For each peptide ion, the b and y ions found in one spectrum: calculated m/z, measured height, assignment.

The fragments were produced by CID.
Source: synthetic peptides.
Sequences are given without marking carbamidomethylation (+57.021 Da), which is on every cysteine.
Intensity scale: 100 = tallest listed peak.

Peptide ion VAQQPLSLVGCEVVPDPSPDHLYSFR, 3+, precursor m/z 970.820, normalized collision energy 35
299.171;2 [b(3)] 427.230;5 [b(4)] 517.756;2 [y(8)²⁺] 572.283;1 [y(4)] 609.799;19 [y(10)²⁺] 637.367;1 [b(6)] 685.367;1 [y(5)] 715.839;21 [y(12)²⁺] 724.399;1 [b(7)] 765.373;6 [y(13)²⁺]
814.907;1 [y(14)²⁺] 822.426;2 [y(6)] 837.483;3 [b(8)] 936.551;5 [b(9)] 937.453;4 [y(7)] 959.444;3 [y(16)²⁺] 987.954;11 [y(17)²⁺] 1034.505;2 [y(8)] 1037.489;12 [y(18)²⁺] 1094.031;6 [y(19)²⁺]
1137.547;9 [y(20)²⁺] 1194.089;3 [y(21)²⁺] 1218.590;11 [y(10)] 1242.615;100 [y(22)²⁺] 1295.136;1 [b(24)²⁺] 1306.644;19 [y(23)²⁺] 1370.674;4 [y(24)²⁺] 1381.714;2 [b(13)] 1430.670;7 [y(12)] 1480.783;5 [b(14)]
1692.863;2 [b(16)]

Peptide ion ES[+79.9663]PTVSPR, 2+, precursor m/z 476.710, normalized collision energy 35
175.119;42 [y(1)] 272.172;17 [y(2)] 280.164;2 [y(5)²⁺] 297.048;27 [b(2)] 328.690;86 [y(6)²⁺] 359.204;100 [y(3)] 394.101;10 [b(3)] 412.189;3 [y(7)²⁺] 458.272;58 [y(4)] 495.149;3 [b(4)]
559.320;11 [y(5)] 594.217;34 [b(5)] 656.373;62 [y(6)] 681.249;4 [b(6)] 778.302;23 [b(7)] 823.371;2 [y(7)]

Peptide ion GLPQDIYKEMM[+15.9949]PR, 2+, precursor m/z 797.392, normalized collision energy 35
272.172;2 [y(2)] 419.207;2 [y(3)] 511.251;1 [b(5)] 550.248;8 [y(4)] 599.783;2 [y(9)²⁺] 624.335;3 [b(6)] 663.813;1 [y(10)²⁺] 679.290;6 [y(5)] 710.336;2 [b(12)²⁺] 712.339;100 [y(11)²⁺]
768.881;9 [y(12)²⁺] 807.385;5 [y(6)] 915.493;1 [b(8)] 970.448;12 [y(7)] 1044.536;4 [b(9)] 1083.533;4 [y(8)] 1175.577;1 [b(10)] 1198.559;3 [y(9)] 1322.612;2 [b(11)] 1326.618;1 [y(10)]
1419.665;1 [b(12)] 1423.671;1 [y(11)]

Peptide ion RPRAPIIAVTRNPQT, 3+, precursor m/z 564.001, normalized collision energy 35
205.635;10 [b(3)²⁺] 241.153;6 [b(4)²⁺] 254.161;6 [b(2)] 289.680;3 [b(5)²⁺] 345.177;12 [y(3)] 346.222;21 [b(6)²⁺] 402.764;29 [b(7)²⁺] 408.222;1 [y(7)²⁺] 410.262;3 [b(3)] 438.282;43 [b(8)²⁺]
443.741;14 [y(8)²⁺] 459.220;4 [y(4)] 487.817;33 [b(9)²⁺] 500.283;3 [y(9)²⁺] 538.340;44 [b(10)²⁺] 578.352;3 [b(5)] 605.351;3 [y(11)²⁺] 615.321;12 [y(5)] 616.391;19 [b(11)²⁺] 673.412;35 [b(12)²⁺]
691.436;7 [b(6)] 716.369;39 [y(6)] 718.920;10 [y(13)²⁺] 721.939;7 [b(13)²⁺] 767.447;68 [y(14)²⁺] 785.968;21 [b(14)²⁺] 804.520;4 [b(7)] 815.437;100 [y(7)] 875.557;4 [b(8)] 886.474;31 [y(8)]
999.558;10 [y(9)] 1075.673;1 [b(10)] 1209.695;6 [y(11)] 1280.732;3 [y(12)]

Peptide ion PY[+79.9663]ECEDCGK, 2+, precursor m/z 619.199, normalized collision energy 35
204.134;11 [y(2)] 304.621;1 [y(5)²⁺] 341.090;54 [b(2)] 364.165;99 [y(3)] 384.636;2 [y(6)²⁺] 449.157;2 [y(7)²⁺] 470.132;31 [b(3)] 479.192;24 [y(4)] 570.672;63 [y(8)²⁺] 608.234;28 [y(5)]
630.163;10 [b(4)] 759.206;29 [b(5)] 768.265;32 [y(6)] 874.232;100 [b(6)] 897.308;42 [y(7)] 1034.263;9 [b(7)] 1091.285;13 [b(8)] 1140.337;19 [y(8)]

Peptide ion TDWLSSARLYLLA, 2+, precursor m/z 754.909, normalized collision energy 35
316.223;5 [y(3)] 403.161;4 [b(3)] 479.286;3 [y(4)] 516.245;3 [b(4)] 553.832;2 [y(10)²⁺] 592.370;3 [y(5)] 597.301;12 [b(10)²⁺] 603.277;4 [b(5)] 646.872;6 [y(11)²⁺] 653.843;94 [b(11)²⁺]
690.309;2 [b(6)] 704.385;1 [y(12)²⁺] 710.385;100 [b(12)²⁺] 748.472;2 [y(6)] 819.509;3 [y(7)] 906.541;5 [y(8)] 917.448;6 [b(8)] 993.573;13 [y(9)] 1030.532;11 [b(9)] 1106.657;3 [y(10)]
1193.595;25 [b(10)] 1306.679;35 [b(11)]

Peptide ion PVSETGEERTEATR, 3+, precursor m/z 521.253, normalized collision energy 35
197.128;4 [b(2)] 431.723;8 [y(7)²⁺] 575.278;4 [y(10)²⁺] 639.800;4 [y(11)²⁺] 683.316;100 [y(12)²⁺] 700.315;1 [b(7)] 732.850;7 [y(13)²⁺] 733.395;7 [y(6)]

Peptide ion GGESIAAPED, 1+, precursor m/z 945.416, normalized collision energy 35
360.140;18 [y(3)] 431.177;15 [y(4)] 444.209;1 [b(5)] 502.214;8 [y(5)] 515.246;3 [b(6)] 586.283;100 [b(7)] 615.298;3 [y(6)] 683.336;2 [b(8)] 702.330;3 [y(7)] 812.378;12 [b(9)]